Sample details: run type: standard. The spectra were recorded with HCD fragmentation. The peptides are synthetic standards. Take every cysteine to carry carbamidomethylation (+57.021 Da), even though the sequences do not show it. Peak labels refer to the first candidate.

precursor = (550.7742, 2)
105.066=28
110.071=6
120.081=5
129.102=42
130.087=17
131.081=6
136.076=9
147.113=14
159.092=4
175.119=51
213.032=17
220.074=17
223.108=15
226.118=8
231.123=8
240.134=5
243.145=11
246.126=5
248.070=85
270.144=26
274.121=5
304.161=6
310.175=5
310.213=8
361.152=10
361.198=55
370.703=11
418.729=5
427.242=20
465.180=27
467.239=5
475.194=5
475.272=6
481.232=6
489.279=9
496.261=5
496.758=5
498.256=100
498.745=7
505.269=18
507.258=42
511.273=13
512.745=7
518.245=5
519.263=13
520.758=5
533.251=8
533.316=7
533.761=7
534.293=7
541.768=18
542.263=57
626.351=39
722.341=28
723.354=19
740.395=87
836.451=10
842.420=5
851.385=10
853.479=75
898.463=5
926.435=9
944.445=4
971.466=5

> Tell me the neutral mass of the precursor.
Neutral mass = 2 × (m/z − 1.00728) = 1099.534 Da.

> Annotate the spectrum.
mz,ion
175.119,y1 +R
361.198,y2 +W
498.256,y3 +H
626.351,y4 +K
740.395,y5 +N
370.703,y5^2
853.479,y6 +L
427.242,y6^2
507.258,y7^2 +C
248.070,b2 +SC
361.152,b3 +L
475.194,b4 +N
926.435,b7 +KHW
481.232,y3-NH3
836.451,y6-NH3
418.729,y6-NH3^2
498.745,y7-NH3^2
722.341,b6-H2O
220.074,a2
541.768,p-H2O^2
542.263,p-NH3^2
243.145,NK internal
246.126,CL-CO internal
274.121,CL internal
110.071,H immonium
159.092,W immonium

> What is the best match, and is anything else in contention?
SCLNKHWR
Match confidence: confident, 99%